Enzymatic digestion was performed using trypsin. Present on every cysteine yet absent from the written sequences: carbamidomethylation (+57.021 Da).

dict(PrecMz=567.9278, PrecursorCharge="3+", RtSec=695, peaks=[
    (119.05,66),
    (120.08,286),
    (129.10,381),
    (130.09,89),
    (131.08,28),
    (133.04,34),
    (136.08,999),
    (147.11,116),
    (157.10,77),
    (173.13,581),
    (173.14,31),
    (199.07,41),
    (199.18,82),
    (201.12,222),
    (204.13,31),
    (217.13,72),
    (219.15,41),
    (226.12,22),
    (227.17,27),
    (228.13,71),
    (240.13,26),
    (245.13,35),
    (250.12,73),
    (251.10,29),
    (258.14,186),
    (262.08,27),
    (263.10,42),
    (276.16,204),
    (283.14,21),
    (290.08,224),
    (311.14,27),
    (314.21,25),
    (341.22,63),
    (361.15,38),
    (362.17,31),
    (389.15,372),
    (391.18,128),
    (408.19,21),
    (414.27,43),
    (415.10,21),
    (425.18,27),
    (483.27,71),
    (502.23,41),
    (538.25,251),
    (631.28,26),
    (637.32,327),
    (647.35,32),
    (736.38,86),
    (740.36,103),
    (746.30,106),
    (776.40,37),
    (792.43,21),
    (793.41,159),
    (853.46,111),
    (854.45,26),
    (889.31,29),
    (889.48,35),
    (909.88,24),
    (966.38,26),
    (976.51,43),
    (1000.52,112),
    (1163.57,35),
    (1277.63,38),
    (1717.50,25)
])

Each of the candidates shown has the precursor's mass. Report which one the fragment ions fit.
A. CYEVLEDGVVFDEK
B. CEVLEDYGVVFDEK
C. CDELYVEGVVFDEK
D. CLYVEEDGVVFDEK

CEVLEDYGVVFDEK, listed as B. Looking at matched b and y ions, we get 8 for A, 13 for B, 8 for C and 8 for D.

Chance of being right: 0.99
Annotation:
120.08 imm(F)
129.10 y1-H2O
130.09 y1-NH3
133.04 a1
136.08 imm(Y)
147.11 y1
157.10 internal GV
258.14 y2-H2O
262.08 a2
263.10 internal FD
276.16 y2
290.08 b2
361.15 a3
362.17 internal VFD
389.15 b3
391.18 y3
502.23 b4
538.25 y4
631.28 b5
637.32 y5
736.38 y6
746.30 b6
793.41 y7
966.38 b8